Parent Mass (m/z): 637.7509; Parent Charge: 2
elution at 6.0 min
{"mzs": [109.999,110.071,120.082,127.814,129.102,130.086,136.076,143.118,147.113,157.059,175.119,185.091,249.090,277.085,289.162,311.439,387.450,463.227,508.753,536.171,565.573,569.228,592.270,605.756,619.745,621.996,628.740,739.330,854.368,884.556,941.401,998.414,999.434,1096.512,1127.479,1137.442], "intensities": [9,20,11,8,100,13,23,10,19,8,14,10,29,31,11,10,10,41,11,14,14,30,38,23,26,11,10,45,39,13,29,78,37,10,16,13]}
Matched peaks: 120.082 -> immonium F | 175.119 -> y1+ | 249.090 -> a2+ | 277.085 -> b2+ | 289.162 -> y3+ | 463.227 -> y5+ | 536.171 -> b5+ | 592.270 -> y6+ | 605.756 -> precursor-CH4SO++ | 628.740 -> precursor-H2O++ | 739.330 -> y7+ | 854.368 -> y8+ | 941.401 -> y9+ | 998.414 -> y10+ | 1127.479 -> y11+
Possible identities: {"M[Oxidation]EGSDFESSGGR": "99%"}
Mods: oxidation on M1 | Molecular formula: C49H75N15O23S | Theoretical neutral mass: 1273.4881 Da | Precursor mass error: -0.7 ppm | Matched intensity: 51% | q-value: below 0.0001 | Protein: Inhibitor of growth protein 5 (ING5, Q8WYH8) | Residues: 115-126 | Precursor neutral mass: 1273.487 Da

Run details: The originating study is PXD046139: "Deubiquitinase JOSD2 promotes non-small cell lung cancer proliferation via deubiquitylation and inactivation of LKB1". Taxon: Homo sapiens. The study asks how the deubiquitinase JOSD2 promotes non-small cell lung cancer growth, and it identifies LKB1 as a substrate whose kinase activity JOSD2 suppresses. Proteolytic enzyme: trypsin. The measurements used Q Exactive Plus as the mass spectrometer and HCD for fragmentation.